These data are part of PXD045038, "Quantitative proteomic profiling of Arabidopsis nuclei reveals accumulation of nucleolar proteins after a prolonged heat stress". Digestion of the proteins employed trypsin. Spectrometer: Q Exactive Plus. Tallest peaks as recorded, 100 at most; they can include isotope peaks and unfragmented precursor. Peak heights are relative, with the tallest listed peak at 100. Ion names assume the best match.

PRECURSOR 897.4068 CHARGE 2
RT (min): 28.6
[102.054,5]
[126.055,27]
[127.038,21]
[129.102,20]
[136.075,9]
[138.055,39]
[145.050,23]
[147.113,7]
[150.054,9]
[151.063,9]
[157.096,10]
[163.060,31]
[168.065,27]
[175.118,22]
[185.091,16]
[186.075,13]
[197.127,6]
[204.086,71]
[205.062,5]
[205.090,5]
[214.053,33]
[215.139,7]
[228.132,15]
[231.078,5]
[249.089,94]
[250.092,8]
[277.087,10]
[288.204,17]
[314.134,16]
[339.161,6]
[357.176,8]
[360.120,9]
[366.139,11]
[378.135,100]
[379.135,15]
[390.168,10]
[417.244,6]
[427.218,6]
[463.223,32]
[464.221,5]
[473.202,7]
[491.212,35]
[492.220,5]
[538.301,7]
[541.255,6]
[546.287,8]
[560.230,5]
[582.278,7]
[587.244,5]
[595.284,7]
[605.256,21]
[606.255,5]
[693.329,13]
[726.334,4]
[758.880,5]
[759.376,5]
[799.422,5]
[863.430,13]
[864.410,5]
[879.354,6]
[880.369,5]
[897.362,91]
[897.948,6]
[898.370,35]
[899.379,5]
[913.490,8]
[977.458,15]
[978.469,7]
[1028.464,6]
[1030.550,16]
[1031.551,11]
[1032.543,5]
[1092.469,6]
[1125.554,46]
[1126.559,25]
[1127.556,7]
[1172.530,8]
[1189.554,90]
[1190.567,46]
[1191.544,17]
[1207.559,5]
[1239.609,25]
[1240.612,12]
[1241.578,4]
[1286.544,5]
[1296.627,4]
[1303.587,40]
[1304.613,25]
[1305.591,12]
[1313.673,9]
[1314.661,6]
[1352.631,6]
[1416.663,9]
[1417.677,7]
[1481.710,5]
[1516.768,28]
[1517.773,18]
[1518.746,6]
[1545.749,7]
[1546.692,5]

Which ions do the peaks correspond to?
102.054,imm(E)
175.118,y_1
185.091,b_2-CH4SO
231.078,b_2-H2O
249.089,b_2
250.092,b_2 13C
288.204,y_2
314.134,b_3-CH4SO
357.176,internal EIN
360.120,b_3-H2O
378.135,b_3
379.135,b_3 13C
390.168,internal M(ox)EI
417.244,y_3
427.218,b_4-CH4SO
463.223,a_4
464.221,a_4 13C
473.202,b_4-H2O
491.212,b_4
492.220,b_4 13C
546.287,y_4
587.244,b_5-H2O
595.284,y_10++
605.256,b_5
606.255,b_5 13C
693.329,y_5
863.430,y_7
977.458,y_8
978.469,y_8 13C
1125.554,y_10-CH4SO
1126.559,y_10-CH4SO 13C
1127.556,y_10-CH4SO 13C2
1172.530,y_10-NH3
1189.554,y_10
1190.567,y_10 13C
1286.544,y_11-NH3
1303.587,y_11
1416.663,y_12
1417.677,y_12 13C
1481.710,y_13-CH4SO
1545.749,y_13

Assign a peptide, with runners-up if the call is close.
1. TM(ox)EINPDNGIM(ox)EELR (high, 99%)

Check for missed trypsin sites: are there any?
None.